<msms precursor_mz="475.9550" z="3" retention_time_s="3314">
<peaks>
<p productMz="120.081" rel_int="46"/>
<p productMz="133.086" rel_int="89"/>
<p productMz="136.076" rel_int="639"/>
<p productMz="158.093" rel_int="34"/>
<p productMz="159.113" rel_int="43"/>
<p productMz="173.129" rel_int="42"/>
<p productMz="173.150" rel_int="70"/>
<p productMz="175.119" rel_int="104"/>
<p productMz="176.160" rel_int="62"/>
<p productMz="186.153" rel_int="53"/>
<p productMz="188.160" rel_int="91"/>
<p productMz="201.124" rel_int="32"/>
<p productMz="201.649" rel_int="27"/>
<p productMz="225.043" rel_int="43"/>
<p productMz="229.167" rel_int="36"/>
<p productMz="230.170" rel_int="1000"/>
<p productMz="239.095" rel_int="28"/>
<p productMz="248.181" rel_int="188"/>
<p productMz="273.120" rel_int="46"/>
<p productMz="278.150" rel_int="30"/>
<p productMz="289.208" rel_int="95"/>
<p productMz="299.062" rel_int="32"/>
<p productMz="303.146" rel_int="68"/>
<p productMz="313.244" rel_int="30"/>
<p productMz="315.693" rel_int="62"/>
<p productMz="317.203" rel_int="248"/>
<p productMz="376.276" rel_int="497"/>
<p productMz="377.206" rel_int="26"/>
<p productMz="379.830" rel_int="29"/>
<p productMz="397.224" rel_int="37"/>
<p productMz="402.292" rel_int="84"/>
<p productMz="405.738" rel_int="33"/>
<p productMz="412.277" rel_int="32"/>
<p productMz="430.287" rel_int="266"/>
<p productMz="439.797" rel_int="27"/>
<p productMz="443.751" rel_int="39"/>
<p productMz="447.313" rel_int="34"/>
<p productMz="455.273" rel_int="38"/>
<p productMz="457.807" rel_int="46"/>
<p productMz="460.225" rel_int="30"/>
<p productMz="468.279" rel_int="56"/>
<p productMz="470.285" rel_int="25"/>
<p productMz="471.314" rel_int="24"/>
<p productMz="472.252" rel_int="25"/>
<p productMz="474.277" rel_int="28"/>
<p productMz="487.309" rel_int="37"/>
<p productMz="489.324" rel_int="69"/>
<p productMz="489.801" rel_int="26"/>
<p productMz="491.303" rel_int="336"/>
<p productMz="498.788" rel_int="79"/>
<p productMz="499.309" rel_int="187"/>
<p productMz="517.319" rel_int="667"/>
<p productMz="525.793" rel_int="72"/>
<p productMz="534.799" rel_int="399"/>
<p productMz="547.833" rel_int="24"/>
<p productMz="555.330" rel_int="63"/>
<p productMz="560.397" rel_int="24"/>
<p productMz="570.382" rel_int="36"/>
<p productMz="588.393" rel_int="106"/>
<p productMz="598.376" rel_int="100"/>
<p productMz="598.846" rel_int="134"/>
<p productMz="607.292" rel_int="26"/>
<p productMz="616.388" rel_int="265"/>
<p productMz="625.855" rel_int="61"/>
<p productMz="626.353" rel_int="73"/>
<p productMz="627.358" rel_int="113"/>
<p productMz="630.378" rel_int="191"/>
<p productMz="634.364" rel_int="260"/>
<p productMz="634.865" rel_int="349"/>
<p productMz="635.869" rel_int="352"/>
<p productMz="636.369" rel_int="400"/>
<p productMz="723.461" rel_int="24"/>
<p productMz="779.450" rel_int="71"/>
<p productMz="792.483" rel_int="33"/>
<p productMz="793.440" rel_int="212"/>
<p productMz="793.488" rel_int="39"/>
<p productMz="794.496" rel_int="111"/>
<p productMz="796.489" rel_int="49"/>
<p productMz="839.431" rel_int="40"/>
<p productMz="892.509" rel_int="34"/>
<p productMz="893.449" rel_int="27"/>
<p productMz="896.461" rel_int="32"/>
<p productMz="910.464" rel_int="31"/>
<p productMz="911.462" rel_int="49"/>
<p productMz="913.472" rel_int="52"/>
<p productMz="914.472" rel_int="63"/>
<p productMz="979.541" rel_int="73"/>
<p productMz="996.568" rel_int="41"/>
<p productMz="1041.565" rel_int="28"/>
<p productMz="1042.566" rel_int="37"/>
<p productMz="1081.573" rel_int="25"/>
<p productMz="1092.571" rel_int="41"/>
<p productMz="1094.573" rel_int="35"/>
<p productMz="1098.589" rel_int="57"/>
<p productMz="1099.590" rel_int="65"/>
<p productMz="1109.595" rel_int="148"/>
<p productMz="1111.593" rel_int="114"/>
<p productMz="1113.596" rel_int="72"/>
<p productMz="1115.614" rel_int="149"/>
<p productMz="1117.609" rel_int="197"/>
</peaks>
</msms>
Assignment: (+229.16)-SISVYRDK(+229.16) (very high, 99%)
Modifications: a TMT 6/10/11-plex tag on the N-terminus and a TMT 6/10/11-plex tag on K8; Chemical formula: C58[13C]8H110N14[15N]2O18; Calculated monoisotopic mass: 1424.8393 Da; Mass error: +2.7 ppm; Intensity explained: 52%; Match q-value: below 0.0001; Residues the ladder does not order: none
What each peak is: imm Y = 136.08; internal IS-28 = 173.13; internal IS = 201.12; cleaved tag = 230.17; a1 = 289.21; y3-17(2+) = 315.69; b1 = 317.20; y1 = 376.28; y4-17(2+) = 397.22; a2 = 402.29; y4(2+) = 405.74; b2-18 = 412.28; b2 = 430.29; y5(2+) = 455.27; b6(2+) = 468.28; y2-17 = 474.28; a3 = 489.32; y2 = 491.30; y6(2+) = 498.79; b3-18 = 499.31; b3 = 517.32; b7(2+) = 525.79; y7(2+) = 555.33; a4 = 588.39; b4-18 = 598.38; b4 = 616.39; y3-17 = 630.38; b5 = 779.45; y4-17 = 793.44; y5-17 = 892.51; y6-17 = 979.54; y6 = 996.57

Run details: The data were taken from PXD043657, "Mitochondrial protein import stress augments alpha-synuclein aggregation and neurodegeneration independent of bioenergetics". The specimen is from Mus musculus. The digestion used trypsin. The data come from Orbitrap Fusion Lumos.